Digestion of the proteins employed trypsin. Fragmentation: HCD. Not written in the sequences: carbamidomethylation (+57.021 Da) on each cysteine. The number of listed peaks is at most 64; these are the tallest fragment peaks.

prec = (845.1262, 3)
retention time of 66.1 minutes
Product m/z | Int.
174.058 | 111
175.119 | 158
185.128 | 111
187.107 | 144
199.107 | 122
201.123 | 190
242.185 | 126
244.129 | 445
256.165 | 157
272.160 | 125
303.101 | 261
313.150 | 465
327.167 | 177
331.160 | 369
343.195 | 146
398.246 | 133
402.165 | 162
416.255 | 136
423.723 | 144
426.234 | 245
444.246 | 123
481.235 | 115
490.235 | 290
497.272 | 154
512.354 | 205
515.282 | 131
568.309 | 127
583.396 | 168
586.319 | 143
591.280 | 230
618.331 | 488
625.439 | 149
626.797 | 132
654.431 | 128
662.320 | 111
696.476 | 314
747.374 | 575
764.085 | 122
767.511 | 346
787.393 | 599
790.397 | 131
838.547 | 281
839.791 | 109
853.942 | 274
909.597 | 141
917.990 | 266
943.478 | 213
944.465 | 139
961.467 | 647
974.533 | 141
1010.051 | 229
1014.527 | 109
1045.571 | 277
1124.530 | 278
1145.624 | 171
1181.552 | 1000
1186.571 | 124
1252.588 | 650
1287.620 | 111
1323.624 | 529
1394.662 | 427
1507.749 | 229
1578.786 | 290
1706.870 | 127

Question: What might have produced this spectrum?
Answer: SGVSLAALKKALAAAGYDVEKNNSR - confident, 99%

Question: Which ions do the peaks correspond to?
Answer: y1 = 175.119, y4 = 490.235, y5 = 618.331, y6 = 747.374, y7++ = 423.723, y8 = 961.467, y8++ = 481.235, y9 = 1124.530, y10 = 1181.552, y10++ = 591.280, y11 = 1252.588, y11++ = 626.797, y12 = 1323.624, y12++ = 662.320, y13 = 1394.662, y14 = 1507.749, y15 = 1578.786, y16 = 1706.870, y16++ = 853.942, y17++ = 917.990, y18++ = 974.533, y19++ = 1010.051, y20++ = 1045.571, y22++ = 1145.624, y22+++ = 764.085, b3 = 244.129, b4 = 331.160, b5 = 444.246, b6 = 515.282, b7 = 586.319, b4-H2O = 313.150, b5-H2O = 426.234, b6-H2O = 497.272, b7-H2O = 568.309, internal-LA = 185.128, internal-VS = 187.107, internal-SL = 201.123, internal-LK = 242.185, internal-LAA = 256.165, internal-SLA = 272.160, internal-SLAA = 343.195